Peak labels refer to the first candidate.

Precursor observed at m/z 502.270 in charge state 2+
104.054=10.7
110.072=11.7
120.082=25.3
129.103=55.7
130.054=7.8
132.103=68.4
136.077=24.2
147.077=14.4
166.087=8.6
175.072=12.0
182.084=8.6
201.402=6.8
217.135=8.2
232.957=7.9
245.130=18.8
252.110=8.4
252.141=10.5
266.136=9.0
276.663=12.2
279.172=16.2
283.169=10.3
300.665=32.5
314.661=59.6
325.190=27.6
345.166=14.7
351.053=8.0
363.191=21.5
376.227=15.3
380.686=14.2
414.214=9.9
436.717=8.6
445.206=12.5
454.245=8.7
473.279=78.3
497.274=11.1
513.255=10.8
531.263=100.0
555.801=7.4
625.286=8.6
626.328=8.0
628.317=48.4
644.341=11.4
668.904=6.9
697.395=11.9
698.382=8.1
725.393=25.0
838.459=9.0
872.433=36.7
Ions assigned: 132.10 -> y1; 279.17 -> y2; 376.23 -> y3; 473.28 -> y4; 175.07 -> b2; 531.26 -> b5; 266.14 -> b5 2+; 628.32 -> b6; 314.66 -> b6 2+; 363.19 -> b7 2+; 872.43 -> b8; 436.72 -> b8 2+; 513.26 -> b5-H2O; 147.08 -> a2; 217.14 -> int. PF-CO; 245.13 -> int. PF; 104.05 -> M immonium; 120.08 -> F immonium
Putative peptide: SSKPMPPFI - 0.95
Intensity explained: 58%
Bond coverage: 5 of 8
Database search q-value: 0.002
Source protein: Iron-containing alcohol dehydrogenase (GFC01_00315, A0A6N7IMC2)
Location: 130-138

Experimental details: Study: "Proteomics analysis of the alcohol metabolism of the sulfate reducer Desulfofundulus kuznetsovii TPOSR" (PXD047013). Sampled organism(s): Desulfofundulus sp. TPOSR. Recorded for this sample: strain: TPOSR (DSM 110707); genome: GCF_011393055.1; material: cells; treatment: methanol (20 mM) as electron donor; time: mid-exponential phase. Protease for the digest: trypsin. MS2 spectra: HCD, acquired on Orbitrap Exploris 480.